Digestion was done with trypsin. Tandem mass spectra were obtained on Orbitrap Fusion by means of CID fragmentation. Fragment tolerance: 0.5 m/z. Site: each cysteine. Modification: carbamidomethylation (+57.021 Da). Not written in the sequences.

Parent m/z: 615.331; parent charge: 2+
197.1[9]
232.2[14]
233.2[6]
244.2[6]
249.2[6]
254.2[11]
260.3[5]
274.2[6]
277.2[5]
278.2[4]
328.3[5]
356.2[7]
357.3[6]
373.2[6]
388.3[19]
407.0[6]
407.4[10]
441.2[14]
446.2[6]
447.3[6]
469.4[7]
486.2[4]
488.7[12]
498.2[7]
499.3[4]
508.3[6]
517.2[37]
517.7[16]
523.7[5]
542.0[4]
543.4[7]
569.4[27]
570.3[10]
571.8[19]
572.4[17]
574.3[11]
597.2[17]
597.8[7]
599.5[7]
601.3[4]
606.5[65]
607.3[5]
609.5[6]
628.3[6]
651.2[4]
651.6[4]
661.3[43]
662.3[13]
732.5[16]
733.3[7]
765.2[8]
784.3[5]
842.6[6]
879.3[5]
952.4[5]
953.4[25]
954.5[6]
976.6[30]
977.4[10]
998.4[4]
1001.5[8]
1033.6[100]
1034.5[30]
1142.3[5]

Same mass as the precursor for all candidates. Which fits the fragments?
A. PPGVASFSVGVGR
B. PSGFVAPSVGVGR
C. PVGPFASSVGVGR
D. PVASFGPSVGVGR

It's C: PVGPFASSVGVGR.

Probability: 99%
Assigned peaks:
ion	m/z
y2	232.2
y4	388.3
y6	574.3
y7	661.3
y8	732.5
y10	976.6
y10^2+	488.7
y11	1033.6
y11^2+	517.2
b2	197.1
b3	254.2
b5	498.2
b6	569.4
b9	842.6
b11	998.4
y5-H2O	469.4
a7	628.3
prec-H2O^2+	606.5
b6 isotope	570.3
y7 isotope	662.3
y10 isotope	977.4
y11 isotope	1034.5